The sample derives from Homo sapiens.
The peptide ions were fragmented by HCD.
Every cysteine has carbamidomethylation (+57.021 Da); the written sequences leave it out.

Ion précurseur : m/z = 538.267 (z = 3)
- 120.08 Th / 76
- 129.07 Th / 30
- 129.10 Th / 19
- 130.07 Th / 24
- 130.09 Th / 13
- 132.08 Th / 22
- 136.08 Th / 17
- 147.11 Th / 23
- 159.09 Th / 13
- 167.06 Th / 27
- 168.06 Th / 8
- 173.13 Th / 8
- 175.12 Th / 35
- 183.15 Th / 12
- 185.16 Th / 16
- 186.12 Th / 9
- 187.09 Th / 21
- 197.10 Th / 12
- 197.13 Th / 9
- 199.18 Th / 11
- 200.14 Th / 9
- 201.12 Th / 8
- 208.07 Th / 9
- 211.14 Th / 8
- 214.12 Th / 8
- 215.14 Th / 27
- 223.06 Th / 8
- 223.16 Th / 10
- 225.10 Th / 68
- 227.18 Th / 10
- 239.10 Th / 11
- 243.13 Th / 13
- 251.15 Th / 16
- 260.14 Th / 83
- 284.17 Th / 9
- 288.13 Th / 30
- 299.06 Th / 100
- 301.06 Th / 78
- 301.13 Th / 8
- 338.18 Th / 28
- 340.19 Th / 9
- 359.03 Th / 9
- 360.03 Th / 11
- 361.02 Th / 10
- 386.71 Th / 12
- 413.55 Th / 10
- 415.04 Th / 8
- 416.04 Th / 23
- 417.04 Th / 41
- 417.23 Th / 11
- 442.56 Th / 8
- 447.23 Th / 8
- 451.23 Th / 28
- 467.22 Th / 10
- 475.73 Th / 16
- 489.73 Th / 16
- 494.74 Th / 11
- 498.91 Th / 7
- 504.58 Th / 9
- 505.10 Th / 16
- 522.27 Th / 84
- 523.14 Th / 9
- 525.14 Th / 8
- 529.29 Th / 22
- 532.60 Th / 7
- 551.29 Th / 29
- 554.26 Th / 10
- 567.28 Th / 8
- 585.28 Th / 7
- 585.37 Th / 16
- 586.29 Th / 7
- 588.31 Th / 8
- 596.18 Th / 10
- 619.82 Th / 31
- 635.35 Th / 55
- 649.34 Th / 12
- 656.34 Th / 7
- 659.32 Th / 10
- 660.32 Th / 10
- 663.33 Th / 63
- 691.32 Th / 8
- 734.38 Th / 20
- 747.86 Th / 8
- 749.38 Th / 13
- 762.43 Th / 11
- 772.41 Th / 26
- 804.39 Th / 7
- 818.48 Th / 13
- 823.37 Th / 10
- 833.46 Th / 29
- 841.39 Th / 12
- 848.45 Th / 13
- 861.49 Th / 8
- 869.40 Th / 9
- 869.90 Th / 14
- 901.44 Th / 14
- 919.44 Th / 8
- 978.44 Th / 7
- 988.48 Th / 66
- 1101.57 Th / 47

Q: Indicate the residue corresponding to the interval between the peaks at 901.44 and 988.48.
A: The step is 87.04; serine (S) has residue mass 87.03 and matches it.

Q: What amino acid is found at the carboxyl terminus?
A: Arginine [R].

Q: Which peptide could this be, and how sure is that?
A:
- TWSHLSEHLAFER (99%)

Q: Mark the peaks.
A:
imm. F	120.08
imm. W	159.09
y1	175.12
a2	260.14
b2	288.13
SHL internal	338.18
y6++	386.71
y10+++	413.55
y11+++	442.56
y3	451.23
HLSE internal	467.22
b8++	489.73
y8++	494.74
y12+++	504.58
y4	522.27
y9++	551.29
y10++	619.82
y5	635.35
y11++	663.33
y12-NH3++	747.86
y6	772.41
b7-H2O	823.37
b7	841.39
y7	901.44
b8	978.44
y8	988.48
y9	1101.57